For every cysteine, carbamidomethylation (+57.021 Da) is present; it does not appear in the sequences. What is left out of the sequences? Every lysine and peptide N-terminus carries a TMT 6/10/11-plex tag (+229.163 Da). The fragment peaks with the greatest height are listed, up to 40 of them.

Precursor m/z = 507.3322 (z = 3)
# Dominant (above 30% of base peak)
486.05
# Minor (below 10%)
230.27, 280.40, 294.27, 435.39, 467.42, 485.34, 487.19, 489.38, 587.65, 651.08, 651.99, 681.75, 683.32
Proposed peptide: KPM(+15.99)SLIK
Chance of being right: 85%
Lower-ranked matches: something else [15%]
PTMs: oxidation on M3; Chemical formula: C61[13C]12H129N12[15N]3O16S; Intensity explained: 2%; Cleavages seen: 1 of 6; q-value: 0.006; Taxon: Paratrimastix pyriformis; Measured neutral mass: 1518.975 Da
Peak identities:
294.27  b1^2

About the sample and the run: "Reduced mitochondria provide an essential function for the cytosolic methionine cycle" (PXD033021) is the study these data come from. The biological source of the sample is Paratrimastix pyriformis. Sample conditions: material: cells; tmt channels: differential centrifugation subcellular fractions (LOPIT). Proteins were cut into peptides with trypsin. The fragmentation method was CID, and the measurements were made on Orbitrap Fusion. Fragments were measured at unit resolution, so match them within 0.5 m/z.